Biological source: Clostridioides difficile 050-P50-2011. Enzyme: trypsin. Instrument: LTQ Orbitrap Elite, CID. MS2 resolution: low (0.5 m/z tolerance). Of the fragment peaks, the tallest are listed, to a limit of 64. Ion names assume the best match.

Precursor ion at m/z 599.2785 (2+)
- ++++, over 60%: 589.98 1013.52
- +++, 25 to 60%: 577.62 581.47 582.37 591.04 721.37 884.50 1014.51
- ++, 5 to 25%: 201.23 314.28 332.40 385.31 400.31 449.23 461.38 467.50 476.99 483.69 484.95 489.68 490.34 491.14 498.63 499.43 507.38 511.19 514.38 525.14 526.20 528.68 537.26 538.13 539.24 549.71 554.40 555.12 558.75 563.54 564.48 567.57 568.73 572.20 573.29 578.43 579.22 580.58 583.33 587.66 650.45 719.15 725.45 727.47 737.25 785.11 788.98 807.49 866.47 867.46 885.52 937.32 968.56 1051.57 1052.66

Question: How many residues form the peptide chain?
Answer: It contains 10 residues.

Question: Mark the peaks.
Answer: 332.40 -> y3 +ANK, 461.38 -> y4 +E, 721.37 -> y6 +ME, 884.50 -> y7 +Y, 1013.52 -> y8 +E, 507.38 -> y8 2+, 737.25 -> b6, 866.47 -> b7 +E, 937.32 -> b8 +A, 1051.57 -> b9 +N, 449.23 -> a4, 314.28 -> b3 or y3-H2O, 885.52 -> y7 13C, 1014.51 -> y8 13C

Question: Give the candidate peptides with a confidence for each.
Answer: AIEYMEEANK [firm, 99%]

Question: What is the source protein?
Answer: DUF8180 domain-containing protein (SAMEA1710456_02106, A0AAX3H0Z5), residues 98 to 107 (shared; other genes: 1).

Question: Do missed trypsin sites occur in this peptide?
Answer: No.

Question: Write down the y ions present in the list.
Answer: y3, y4, y6, y7 and y8.